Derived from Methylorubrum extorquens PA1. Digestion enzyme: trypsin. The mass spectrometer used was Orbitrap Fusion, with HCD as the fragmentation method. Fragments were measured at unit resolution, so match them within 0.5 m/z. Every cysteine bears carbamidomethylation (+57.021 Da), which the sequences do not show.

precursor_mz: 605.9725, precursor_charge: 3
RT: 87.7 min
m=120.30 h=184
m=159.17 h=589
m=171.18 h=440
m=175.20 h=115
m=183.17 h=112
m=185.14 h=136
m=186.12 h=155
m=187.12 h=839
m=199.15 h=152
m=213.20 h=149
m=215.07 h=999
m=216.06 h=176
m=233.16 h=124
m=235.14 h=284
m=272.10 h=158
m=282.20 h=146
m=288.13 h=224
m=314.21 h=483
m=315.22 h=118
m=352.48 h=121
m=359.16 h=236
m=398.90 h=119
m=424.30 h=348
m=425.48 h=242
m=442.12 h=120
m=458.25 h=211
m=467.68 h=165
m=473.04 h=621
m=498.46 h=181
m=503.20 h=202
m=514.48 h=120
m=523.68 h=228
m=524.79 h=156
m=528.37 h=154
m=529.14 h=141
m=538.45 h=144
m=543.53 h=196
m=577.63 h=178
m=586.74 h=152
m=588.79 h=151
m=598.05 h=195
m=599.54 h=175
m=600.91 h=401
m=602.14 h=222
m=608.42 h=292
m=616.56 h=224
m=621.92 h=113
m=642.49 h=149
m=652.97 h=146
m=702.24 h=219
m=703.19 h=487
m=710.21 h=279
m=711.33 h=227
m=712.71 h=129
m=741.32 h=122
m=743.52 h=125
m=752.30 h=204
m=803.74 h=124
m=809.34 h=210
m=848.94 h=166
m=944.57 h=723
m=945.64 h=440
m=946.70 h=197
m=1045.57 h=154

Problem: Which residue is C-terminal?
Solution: R (arginine).

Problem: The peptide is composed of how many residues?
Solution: Length: 15 residues.

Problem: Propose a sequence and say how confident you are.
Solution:
1. DVVVTAWTPHWMFAR - 0.99

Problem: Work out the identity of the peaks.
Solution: 159.17 [immonium W], 175.20 [y1], 187.12 [a2], 215.07 [b2], 314.21 [b3], 424.30 [y6 2+], 473.04 [y7 2+], 514.48 [b5 or y8-H2O 2+], 616.56 [y9 2+], 702.24 [y11 2+], 710.21 [y5], 712.71 [b12 2+], 752.30 [y12 2+], 944.57 [y7], 945.64 [y7 isotope], 1045.57 [y8]

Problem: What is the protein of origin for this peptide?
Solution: Glycine betaine ABC transporter substrate-binding protein (KEC54_21060, A0AAX3WBN3), residues 182 to 196; the same sequence is also encoded elsewhere (other genes: 2).